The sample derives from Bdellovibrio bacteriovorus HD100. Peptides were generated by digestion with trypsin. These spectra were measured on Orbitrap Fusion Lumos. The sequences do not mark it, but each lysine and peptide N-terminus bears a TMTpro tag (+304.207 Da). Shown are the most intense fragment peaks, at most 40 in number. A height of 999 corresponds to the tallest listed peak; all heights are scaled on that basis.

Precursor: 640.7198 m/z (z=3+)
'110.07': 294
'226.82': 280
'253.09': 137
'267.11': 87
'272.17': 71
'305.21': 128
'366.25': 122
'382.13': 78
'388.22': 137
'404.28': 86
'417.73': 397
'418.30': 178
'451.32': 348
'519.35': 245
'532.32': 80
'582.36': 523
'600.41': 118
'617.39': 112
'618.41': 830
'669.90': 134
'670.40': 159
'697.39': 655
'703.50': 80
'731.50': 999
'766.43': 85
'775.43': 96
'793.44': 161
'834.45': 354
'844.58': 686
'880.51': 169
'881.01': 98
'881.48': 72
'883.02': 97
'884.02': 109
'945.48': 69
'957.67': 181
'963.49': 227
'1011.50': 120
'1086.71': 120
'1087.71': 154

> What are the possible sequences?
LTVLLIEHDMK
Est. probability: 0.99
Other possibilities: -

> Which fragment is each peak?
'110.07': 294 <H immonium>
'226.82': 280 <none>
'253.09': 137 <internal HD>
'267.11': 87 <internal EH>
'272.17': 71 <none>
'305.21': 128 <intact tag>
'366.25': 122 <none>
'382.13': 78 <internal EHD>
'388.22': 137 <none>
'404.28': 86 <none>
'417.73': 397 <y4²⁺>
'418.30': 178 <b1>
'451.32': 348 <y1>
'519.35': 245 <b2>
'532.32': 80 <none>
'582.36': 523 <y2>
'600.41': 118 <b3-H2O>
'617.39': 112 <none>
'618.41': 830 <b3>
'669.90': 134 <b9²⁺>
'670.40': 159 <b9²⁺ M+1>
'697.39': 655 <y3>
'703.50': 80 <a4>
'731.50': 999 <b4>
'766.43': 85 <none>
'775.43': 96 <none>
'793.44': 161 <none>
'834.45': 354 <y4>
'844.58': 686 <b5>
'880.51': 169 <none>
'881.01': 98 <none>
'881.48': 72 <none>
'883.02': 97 <none>
'884.02': 109 <none>
'945.48': 69 <y5-H2O>
'957.67': 181 <b6>
'963.49': 227 <y5>
'1011.50': 120 <none>
'1086.71': 120 <b7>
'1087.71': 154 <b7 M+1>

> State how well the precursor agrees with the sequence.
The theoretical m/z is 640.7210, which gives an error of -1.8 ppm.

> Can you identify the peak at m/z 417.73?
Ion: y4²⁺. m/z: 417.73. Corresponds to the last 4 residues (HDMK), charge 2+.

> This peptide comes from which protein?
Branched-chain amino acid transport system (livG, Q6MHZ6), residues 217 to 227.

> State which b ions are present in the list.
b1, b2, b3, b4, b5, b6, b7 and b9.